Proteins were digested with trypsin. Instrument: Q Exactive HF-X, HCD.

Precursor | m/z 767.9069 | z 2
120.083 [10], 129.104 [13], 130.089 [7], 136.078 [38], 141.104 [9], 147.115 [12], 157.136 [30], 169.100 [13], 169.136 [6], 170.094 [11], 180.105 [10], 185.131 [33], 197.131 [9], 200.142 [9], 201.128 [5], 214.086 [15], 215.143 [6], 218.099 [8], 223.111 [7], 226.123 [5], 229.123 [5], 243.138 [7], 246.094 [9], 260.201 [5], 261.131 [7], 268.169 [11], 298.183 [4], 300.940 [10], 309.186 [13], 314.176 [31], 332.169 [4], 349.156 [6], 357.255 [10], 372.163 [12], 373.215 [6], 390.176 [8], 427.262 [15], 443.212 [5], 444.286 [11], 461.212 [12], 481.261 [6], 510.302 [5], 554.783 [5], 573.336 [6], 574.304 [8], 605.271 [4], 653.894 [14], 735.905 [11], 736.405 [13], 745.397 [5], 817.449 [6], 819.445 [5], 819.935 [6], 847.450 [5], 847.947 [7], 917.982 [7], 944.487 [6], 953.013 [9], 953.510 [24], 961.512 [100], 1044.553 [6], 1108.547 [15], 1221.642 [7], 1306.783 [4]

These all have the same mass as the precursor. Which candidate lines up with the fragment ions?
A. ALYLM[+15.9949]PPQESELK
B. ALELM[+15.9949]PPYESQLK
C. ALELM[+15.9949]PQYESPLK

The peptide is ALELM[+15.9949]PQYESPLK (C).

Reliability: very high
Fragment ions: 147.115 is y1 +K, 260.201 is y2 +L, 357.255 is y3 +P, 444.286 is y4 +S, 573.336 is y5 +E, 736.405 is y6 +Y, 961.512 is y8 +PQ, 481.261 is y8++, 1108.547 is y9 +M[+15.9949], 554.783 is y9++, 1221.642 is y10 +L, 185.131 is b2 +AL, 314.176 is b3 +E, 427.262 is b4 +L, 574.304 is b5 +M[+15.9949], 129.104 is y1-H2O, 130.089 is y1-NH3, 944.487 is y8-NH3, 1044.553 is y9-CH4SO, 510.302 is b5-CH4SO, 157.136 is a2, 735.905 is precursor-CH4SO++, 215.143 is int. LE-CO, 226.123 is int. PQ, 243.138 is int. LE, 261.131 is int. LM[+15.9949], 298.183 is int. SPL, 372.163 is int. ELM[+15.9949]-H2O, 390.176 is int. ELM[+15.9949], 605.271 is int. PQYES, 136.078 is imm. Y